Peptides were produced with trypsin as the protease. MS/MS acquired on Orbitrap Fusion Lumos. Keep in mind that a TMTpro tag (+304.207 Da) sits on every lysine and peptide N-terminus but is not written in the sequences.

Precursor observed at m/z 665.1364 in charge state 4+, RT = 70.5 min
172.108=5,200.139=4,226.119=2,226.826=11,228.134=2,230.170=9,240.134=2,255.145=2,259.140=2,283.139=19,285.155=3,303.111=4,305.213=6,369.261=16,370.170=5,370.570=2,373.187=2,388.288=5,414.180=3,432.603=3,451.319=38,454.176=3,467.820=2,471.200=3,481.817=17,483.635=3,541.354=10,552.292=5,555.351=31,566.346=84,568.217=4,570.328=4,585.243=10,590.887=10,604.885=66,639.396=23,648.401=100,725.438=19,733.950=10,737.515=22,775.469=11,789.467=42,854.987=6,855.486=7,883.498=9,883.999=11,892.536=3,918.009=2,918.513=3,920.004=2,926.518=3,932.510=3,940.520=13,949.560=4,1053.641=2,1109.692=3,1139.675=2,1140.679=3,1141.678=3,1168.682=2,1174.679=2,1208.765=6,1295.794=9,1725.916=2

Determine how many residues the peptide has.
The peptide is 16 residues long.

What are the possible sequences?
KPQFVSPGQMGNIVDK
Estimated probability: 99%

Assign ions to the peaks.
{"648.40": "b6++", "566.35": "y2", "604.89": "b5++", "789.47": "b9++", "451.32": "y1", "555.35": "b4++", "639.40": "b6-H2O++", "737.52": "b1", "725.44": "b8++", "283.14": "internal PGQ", "481.82": "b3++", "369.26": "b1++", "940.52": "b12++", "884.00": "b11++ iso1", "585.24": "internal PGQMGN", "883.50": "b11++", "1295.79": "b6", "855.49": "b10++ iso1", "305.21": "whole tag", "854.99": "b10++", "1208.77": "b5", "370.17": "internal SPGQ", "303.11": "internal MGN", "200.14": "internal NI-CO", "949.56": "y6", "471.20": "internal PGQMG", "414.18": "internal PGQM", "892.54": "y5", "285.16": "internal GNI", "1109.69": "b4", "226.12": "internal PQ", "228.13": "internal NI", "373.19": "internal PQF"}

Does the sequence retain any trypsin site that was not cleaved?
The peptide contains none.

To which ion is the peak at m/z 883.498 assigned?
The signal at m/z 883.498 is annotated b11++: the first 11 residues (KPQFVSPGQMG), charge 2+.

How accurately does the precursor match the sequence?
The computed m/z is 665.1371; the error is therefore -1.0 ppm.